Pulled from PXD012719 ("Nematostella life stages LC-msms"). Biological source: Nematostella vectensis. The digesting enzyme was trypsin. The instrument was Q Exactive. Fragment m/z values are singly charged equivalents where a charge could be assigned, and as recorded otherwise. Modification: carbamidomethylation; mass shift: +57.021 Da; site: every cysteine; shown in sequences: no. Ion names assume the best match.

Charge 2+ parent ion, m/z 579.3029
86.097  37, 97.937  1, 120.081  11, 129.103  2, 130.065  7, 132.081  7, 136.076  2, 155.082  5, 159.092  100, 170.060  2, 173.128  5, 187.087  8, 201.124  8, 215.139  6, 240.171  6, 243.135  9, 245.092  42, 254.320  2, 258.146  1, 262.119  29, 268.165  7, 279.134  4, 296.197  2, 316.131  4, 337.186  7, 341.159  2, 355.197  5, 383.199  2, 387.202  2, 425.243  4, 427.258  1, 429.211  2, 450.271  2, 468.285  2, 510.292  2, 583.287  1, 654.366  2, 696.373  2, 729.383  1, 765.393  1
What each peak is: 86.097 = imm L/I, 155.082 = PG internal, 159.092 = imm W, 173.128 = IS-CO internal, 201.124 = IS internal, 215.139 = a2, 243.135 = b2, 258.146 = GIS internal, 262.119 = y2, 268.165 = PGI internal, 316.131 = EW internal, 341.159 = WPG internal, 355.197 = PGIS internal, 387.202 = SLW internal, 429.211 = b3, 468.285 = PGISL internal, 583.287 = b5, 654.366 = PGISLW internal, 696.373 = b6, 729.383 = y7, 765.393 = b7-H2O
Candidates:
1. LEWPGISLWG 0.98
Precursor error: -0.4 ppm
Intensity explained: 67%
Cleavages seen: 5 of 9
Organism: Nematostella vectensis
Precursor neutral mass: 1156.591 Da
Cleavage: one end was not made by the enzyme
Residues whose order the peaks leave open: L1-E2, P4-G5, S7-L8, W9-G10